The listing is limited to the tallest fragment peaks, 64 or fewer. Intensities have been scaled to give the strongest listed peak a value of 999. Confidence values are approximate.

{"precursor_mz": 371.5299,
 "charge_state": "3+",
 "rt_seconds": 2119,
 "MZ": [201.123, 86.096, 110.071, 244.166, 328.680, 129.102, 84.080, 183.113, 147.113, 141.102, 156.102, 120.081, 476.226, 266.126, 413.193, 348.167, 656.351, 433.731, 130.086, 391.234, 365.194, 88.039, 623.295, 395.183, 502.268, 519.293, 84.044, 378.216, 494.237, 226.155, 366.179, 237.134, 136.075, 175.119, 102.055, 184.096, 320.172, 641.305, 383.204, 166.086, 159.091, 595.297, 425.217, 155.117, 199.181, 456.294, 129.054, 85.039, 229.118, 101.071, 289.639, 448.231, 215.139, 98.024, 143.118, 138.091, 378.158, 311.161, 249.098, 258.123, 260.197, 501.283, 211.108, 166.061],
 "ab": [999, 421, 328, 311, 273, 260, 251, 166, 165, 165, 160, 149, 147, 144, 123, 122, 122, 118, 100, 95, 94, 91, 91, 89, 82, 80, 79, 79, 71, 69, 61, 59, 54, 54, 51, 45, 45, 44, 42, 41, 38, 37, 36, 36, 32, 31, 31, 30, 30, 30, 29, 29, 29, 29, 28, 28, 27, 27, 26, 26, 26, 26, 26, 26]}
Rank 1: DIEVHQFPK (prob. 99%)
PTMs: none
Molecular formula: C51H77N13O15
Monoisotopic mass: 1111.5662 Da
Precursor mass error: +1.5 ppm
Share of listed intensity explained: 74%
Cleavages seen: 7 of 8
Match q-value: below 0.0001
Protein: Pyrophosphate--fructose 6-phosphate 1-phosphotransferase (PFKII, A0A125YKV6)
Location: 1013-1021
Protein's organism: Toxoplasma gondii
Order taken from the database: D1-I2
Annotation: 84.04 = Imm-E-H2O, 84.08 = Imm-K-NH3, 86.10 = Imm-L/I, 88.04 = a(1), 101.07 = Imm-Q, 102.06 = Imm-E, 110.07 = Imm-H, 120.08 = Imm-F, 129.10 = y(1)-H2O, 130.09 = y(1)-NH3, 147.11 = y(1), 201.12 = a(2), 211.11 = b(2)-H2O, 226.16 = y(2)-H2O, 229.12 = b(2), 237.13 = int(VH), 244.17 = y(2), 266.13 = int(HQ), 328.68 = y(5)++, 348.17 = int(EVH-H2O), 365.19 = int(VHQ), 366.18 = int(EVH), 378.22 = y(6)++, 391.23 = y(3), 413.19 = int(HQF), 433.73 = y(7)-H2O++, 494.24 = int(EVHQ), 501.28 = y(4)-H2O, 502.27 = y(4)-NH3, 519.29 = y(4), 656.35 = y(5)

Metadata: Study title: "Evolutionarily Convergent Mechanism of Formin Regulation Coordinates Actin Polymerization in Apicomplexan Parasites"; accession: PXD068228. The sample was obtained from Toxoplasma gondii ME49. Experimental condition: strain: ME49; extract: in-gel tryptic digest. Proteolysis: trypsin. Which instrument? Orbitrap Eclipse.